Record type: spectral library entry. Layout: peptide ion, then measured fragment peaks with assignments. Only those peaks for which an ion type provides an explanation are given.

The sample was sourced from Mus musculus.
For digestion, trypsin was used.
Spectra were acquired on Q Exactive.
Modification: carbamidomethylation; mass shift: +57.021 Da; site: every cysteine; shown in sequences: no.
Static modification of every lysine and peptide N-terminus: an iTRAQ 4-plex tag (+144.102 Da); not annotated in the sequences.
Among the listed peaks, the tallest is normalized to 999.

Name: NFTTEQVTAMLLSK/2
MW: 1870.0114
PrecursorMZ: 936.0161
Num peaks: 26
120.081 200 immonium F
145.108 446 tag ion
201.123 98 VT internal
231.157 180 a1
259.151 590 b1
291.215 661 y1
304.132 156 TAM internal
360.237 111 y2-H2O
378.225 125 a2
378.248 999 y2
406.221 296 b2
479.274 140 a3
489.258 381 b3-H2O
491.330 551 y3
507.271 224 b3
590.307 262 b4-H2O
604.416 402 y4
608.322 213 b4
719.345 205 b5-H2O
735.457 262 y5
737.361 325 b5
806.494 149 y6
865.419 492 b6
907.540 327 y7
964.487 145 b7
1047.521 144 b8-H2O
Certainty: almost certain